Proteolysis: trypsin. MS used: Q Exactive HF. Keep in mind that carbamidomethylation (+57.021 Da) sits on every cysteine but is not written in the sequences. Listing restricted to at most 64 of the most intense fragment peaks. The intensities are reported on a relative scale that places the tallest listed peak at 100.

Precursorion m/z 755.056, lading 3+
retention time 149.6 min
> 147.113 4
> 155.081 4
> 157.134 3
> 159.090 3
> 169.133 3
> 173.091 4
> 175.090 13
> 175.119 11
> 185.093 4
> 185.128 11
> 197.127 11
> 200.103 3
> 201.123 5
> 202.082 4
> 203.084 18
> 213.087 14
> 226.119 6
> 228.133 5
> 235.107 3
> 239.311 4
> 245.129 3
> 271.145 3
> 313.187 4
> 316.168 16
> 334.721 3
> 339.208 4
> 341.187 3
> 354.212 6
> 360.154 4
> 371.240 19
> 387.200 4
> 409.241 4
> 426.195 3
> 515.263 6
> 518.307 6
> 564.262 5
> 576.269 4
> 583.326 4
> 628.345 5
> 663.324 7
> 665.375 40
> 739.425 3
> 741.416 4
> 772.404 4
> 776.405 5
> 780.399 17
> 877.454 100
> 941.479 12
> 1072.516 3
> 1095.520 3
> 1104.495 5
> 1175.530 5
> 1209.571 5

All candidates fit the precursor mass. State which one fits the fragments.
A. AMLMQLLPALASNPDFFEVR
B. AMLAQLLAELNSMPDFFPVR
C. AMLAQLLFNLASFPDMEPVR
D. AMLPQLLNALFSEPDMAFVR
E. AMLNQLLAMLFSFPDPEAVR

Which one? B, AMLAQLLAELNSMPDFFPVR.

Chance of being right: 0.99
Fragment annotation:
157.134	LA-CO internal
169.133	PV-CO internal
175.090	a2
175.119	y1
185.093	PD-CO internal
185.128	LA internal
197.127	PV internal
200.103	AQ internal
202.082	NS internal
203.084	b2
213.087	PD internal
228.133	LN internal
245.129	ML internal
313.187	LAQ internal
316.168	b3
354.212	y3-NH3
360.154	PDF internal
371.240	y3
387.200	b4
515.263	b5
518.307	y4
628.345	b6
665.375	y5
780.399	y6
877.454	y7
1095.520	y9
1209.571	y10